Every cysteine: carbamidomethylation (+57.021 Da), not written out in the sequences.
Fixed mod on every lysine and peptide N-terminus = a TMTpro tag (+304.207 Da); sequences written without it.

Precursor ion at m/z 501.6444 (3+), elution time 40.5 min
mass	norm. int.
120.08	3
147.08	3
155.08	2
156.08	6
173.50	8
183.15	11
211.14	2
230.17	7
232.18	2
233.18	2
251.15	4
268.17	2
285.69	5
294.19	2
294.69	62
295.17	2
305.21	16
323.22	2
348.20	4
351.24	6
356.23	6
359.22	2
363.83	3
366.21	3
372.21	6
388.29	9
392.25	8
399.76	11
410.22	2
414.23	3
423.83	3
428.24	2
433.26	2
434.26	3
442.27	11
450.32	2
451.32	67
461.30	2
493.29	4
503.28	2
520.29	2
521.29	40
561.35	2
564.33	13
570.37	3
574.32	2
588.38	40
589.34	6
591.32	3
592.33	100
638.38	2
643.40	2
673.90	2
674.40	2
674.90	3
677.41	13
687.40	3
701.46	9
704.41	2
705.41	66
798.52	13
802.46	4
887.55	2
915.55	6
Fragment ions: [(183.15, "LP-CO internal"), (211.14, "LP internal"), (251.15, "LH internal"), (294.69, "y2++"), (305.21, "cleaved tag"), (348.20, "PLH internal"), (351.24, "y3++"), (392.25, "b1"), (399.76, "y4++"), (451.32, "y1"), (493.29, "a2"), (503.28, "b2-H2O"), (521.29, "b2"), (564.33, "a3"), (570.37, "y2-H2O"), (574.32, "b3-H2O"), (588.38, "y2"), (592.33, "b3"), (677.41, "a4"), (687.40, "b4-H2O"), (701.46, "y3"), (705.41, "b4"), (798.52, "y4"), (802.46, "b5"), (887.55, "a6"), (915.55, "b6")]
Potential peptides: {"SEALPLHK": "99%"}
PTMs: only the fixed ones
Formula: C56[13C]14H117N13[15N]4O18
Theoretical neutral mass: 1501.9114 Da
Precursor mass error: +0.0 ppm
Share of listed intensity explained: 80%
Bond coverage: 7 of 7
Precursor neutral mass: 1501.911 Da
Order taken from the database: none

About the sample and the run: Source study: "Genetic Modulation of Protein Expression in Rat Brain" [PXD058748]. The sample was prepared from Rattus norvegicus. Protease for the digest: trypsin. Mass spectrometer: Orbitrap Fusion. Fragmentation method: HCD.